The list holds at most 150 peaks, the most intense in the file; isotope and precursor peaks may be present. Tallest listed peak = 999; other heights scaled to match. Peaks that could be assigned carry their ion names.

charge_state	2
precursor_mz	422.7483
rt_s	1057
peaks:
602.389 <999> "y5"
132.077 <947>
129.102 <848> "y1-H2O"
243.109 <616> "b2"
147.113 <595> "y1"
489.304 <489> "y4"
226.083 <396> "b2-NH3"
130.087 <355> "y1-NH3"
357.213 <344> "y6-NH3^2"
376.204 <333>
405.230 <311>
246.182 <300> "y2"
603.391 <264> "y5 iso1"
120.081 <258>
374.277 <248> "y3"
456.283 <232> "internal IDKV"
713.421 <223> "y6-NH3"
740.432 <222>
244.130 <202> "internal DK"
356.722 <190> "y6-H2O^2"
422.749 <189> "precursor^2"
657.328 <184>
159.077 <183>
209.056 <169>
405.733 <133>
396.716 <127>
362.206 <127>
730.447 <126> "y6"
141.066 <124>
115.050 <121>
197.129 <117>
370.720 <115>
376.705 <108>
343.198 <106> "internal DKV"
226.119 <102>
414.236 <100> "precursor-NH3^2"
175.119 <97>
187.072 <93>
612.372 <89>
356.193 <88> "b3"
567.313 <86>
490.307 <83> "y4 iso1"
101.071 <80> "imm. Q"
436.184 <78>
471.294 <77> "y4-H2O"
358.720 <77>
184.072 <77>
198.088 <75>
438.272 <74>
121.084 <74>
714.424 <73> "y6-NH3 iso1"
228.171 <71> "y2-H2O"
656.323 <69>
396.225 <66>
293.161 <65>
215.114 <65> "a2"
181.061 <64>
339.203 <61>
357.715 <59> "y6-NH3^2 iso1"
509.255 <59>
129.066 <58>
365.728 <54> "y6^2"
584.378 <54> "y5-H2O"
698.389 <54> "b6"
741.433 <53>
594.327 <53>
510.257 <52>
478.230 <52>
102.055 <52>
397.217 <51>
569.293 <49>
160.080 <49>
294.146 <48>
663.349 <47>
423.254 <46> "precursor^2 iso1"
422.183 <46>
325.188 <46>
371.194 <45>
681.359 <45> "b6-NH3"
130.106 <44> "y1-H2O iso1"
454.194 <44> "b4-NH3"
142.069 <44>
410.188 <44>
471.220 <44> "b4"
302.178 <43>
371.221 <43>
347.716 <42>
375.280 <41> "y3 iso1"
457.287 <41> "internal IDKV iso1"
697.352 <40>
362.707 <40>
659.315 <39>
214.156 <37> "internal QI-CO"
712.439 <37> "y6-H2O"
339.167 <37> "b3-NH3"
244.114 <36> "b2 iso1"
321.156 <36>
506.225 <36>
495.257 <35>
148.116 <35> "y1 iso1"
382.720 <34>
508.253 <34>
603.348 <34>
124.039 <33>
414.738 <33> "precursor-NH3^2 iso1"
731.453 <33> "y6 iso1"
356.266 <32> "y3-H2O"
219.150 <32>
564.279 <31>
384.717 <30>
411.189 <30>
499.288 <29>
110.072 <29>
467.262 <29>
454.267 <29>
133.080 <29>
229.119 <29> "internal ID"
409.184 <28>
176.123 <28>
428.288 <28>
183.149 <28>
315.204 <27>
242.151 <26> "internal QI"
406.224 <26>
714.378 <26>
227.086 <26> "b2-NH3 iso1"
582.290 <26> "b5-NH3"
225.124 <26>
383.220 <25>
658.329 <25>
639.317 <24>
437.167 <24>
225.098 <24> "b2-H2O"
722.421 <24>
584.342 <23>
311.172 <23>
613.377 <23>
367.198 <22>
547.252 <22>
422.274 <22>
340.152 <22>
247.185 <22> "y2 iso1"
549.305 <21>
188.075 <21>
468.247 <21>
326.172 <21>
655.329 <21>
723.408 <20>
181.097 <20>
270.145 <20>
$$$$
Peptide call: NQIDKVK, 99%
Modified residues: none; Theoretical neutral mass: 843.4814 Da; Precursor mass error: +0.7 ppm; Share of listed intensity explained: 54%; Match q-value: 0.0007; Organism: Mus musculus

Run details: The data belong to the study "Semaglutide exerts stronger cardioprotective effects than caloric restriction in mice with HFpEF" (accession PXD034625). The sample comes from Mus musculus. Protease: trypsin. Spectra were acquired by HCD fragmentation.